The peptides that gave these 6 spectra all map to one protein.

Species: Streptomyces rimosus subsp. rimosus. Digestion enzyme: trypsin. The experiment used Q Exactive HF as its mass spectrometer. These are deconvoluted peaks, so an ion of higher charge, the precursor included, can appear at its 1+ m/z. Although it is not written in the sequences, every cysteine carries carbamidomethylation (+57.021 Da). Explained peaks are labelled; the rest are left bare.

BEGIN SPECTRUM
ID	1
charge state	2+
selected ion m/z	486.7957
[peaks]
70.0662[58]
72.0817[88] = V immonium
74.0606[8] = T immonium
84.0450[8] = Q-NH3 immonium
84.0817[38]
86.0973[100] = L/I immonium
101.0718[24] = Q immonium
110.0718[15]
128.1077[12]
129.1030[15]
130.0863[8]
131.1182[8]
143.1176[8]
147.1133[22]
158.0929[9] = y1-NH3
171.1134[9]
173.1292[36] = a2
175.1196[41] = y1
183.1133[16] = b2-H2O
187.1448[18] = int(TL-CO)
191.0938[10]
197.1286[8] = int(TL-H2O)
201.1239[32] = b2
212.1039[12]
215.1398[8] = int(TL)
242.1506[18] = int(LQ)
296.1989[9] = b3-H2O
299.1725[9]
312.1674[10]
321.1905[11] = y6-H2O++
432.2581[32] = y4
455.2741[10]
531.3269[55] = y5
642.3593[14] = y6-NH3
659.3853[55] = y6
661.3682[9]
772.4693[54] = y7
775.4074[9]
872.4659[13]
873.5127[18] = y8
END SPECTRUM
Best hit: VTLQVTGVR
Reliability: very strong, 99%

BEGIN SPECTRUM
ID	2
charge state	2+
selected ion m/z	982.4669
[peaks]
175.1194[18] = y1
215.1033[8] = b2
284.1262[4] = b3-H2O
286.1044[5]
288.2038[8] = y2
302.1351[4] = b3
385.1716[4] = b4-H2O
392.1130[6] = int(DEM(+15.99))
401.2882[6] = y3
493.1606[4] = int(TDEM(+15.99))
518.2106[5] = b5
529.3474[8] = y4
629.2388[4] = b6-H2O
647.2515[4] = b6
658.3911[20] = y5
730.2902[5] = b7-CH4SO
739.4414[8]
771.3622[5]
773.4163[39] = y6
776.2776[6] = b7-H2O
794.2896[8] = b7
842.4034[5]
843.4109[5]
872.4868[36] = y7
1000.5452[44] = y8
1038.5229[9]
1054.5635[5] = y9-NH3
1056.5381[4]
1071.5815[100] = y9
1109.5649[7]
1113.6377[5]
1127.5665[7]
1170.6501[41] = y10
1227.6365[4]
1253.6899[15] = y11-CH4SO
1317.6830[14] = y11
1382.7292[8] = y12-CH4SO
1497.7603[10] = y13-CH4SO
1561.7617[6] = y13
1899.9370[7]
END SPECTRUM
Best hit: VDSTDEM(+15.99)VAQVDEQLLR
Reliability: very strong, 99%

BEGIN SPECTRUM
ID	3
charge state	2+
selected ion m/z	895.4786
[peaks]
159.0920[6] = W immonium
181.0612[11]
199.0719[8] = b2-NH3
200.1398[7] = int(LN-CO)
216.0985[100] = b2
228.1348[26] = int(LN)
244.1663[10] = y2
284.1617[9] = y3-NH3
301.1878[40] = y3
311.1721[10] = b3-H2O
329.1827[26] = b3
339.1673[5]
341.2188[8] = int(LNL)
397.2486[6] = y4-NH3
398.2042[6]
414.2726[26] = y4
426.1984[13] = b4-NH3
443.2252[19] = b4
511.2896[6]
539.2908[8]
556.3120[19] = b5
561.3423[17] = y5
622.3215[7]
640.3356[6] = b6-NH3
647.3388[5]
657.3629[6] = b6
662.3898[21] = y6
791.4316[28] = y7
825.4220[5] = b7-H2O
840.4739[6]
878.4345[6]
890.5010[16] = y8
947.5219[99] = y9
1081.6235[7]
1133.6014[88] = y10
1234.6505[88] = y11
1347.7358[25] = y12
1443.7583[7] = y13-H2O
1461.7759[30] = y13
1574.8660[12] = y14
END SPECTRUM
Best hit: SQLNLTWGVETFLGPK
Reliability: very strong, 99%

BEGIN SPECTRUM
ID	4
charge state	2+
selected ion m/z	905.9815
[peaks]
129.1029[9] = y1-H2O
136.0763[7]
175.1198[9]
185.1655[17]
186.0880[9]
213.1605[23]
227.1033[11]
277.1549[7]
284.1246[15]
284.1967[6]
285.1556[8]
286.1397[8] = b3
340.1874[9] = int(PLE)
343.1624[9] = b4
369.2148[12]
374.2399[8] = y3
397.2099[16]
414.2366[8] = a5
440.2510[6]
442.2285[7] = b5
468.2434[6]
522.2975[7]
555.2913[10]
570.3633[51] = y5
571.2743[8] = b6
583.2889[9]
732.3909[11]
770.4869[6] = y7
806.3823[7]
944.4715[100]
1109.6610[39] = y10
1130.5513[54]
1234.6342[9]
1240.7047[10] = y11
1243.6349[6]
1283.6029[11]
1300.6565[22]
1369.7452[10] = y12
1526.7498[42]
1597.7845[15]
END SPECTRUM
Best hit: GDLGVEMPLETVPVVQK
Reliability: very strong, 99%

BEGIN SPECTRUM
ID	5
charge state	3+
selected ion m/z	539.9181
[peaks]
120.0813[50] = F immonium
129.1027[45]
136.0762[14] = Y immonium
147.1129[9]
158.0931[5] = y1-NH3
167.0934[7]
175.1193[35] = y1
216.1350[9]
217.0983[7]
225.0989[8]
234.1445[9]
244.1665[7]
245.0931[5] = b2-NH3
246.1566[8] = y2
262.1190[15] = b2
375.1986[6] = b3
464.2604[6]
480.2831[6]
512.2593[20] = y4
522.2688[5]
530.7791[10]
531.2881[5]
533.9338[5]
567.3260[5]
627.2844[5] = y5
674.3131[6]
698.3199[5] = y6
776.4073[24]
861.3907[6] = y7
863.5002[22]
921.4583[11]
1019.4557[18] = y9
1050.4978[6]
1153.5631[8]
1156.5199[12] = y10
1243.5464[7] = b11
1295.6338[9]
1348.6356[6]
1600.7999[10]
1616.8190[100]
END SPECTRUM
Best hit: FNLSHGTYADHEAR
Reliability: very strong, 99%

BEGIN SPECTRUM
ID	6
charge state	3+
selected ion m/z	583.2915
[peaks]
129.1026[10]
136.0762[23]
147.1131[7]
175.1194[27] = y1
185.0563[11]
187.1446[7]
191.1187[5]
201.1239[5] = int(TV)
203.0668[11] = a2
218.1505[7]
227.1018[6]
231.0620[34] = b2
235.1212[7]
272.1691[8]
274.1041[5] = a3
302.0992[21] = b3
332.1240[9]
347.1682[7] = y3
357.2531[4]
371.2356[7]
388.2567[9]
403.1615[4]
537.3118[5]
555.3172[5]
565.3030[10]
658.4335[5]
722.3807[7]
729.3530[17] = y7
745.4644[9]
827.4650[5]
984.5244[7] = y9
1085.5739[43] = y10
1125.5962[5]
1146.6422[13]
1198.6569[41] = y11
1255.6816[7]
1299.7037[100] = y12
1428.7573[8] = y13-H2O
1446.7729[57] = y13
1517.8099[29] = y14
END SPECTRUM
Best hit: DDAFTITVRPGVEGDR
Reliability: very strong, 99%

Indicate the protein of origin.
Pyruvate kinase (pyk2, A0ABY3Z8J8).

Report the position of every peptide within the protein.
FNLSHGTYADHEAR (33-46), DDAFTITVRPGVEGDR (87-102), VTLQVTGVR (129-137), GDLGVEMPLETVPVVQK (243-259), SQLNLTWGVETFLGPK (407-422), VDSTDEMVAQVDEQLLR (423-439).

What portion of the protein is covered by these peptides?
19% (89 of 478 residues).